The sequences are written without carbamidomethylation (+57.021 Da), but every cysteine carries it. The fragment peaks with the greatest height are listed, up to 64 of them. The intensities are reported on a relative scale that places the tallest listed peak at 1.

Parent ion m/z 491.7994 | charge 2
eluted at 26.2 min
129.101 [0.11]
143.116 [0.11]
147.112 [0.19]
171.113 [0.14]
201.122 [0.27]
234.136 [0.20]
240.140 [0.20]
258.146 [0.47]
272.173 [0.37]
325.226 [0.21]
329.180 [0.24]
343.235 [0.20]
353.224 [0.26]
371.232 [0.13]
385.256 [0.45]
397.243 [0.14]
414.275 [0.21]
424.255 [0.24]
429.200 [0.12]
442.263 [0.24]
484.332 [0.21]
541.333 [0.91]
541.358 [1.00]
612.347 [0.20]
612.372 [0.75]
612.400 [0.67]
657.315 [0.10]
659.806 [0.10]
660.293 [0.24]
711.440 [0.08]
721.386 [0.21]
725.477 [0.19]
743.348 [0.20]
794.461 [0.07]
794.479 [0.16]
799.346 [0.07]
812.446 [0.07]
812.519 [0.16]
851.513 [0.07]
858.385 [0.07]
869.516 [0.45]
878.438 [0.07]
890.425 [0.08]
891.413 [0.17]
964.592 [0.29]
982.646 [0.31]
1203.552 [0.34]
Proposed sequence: LGSLAGVIPR
Certainty: 90%
Intensity explained: 41%
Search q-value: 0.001
Order not fixed by the main ion series: P9-R10
Annotated peaks:
  143.116 a2+
  171.113 b2+
  258.146 b3+
  272.173 y2+
  329.180 int GSLA
  343.235 a4+
  353.224 b4-H2O+
  371.232 b4+
  385.256 y3+
  424.255 b5-H2O+
  442.263 b5+
  484.332 y4+
  612.372 y6+
  711.440 b8+
  725.477 y7+
  794.479 y8-H2O+
  851.513 y9-H2O+
  869.516 y9+

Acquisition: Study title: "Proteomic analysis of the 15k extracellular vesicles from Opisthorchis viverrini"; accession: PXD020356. The sample derives from Opisthorchis viverrini. Sample details: material: extracellular vesicles pelleting at 15,000 g (microvesicles); extract: EV cargo (luminal) proteins. Digest: trypsin. Tandem mass spectra were obtained on TripleTOF 6600.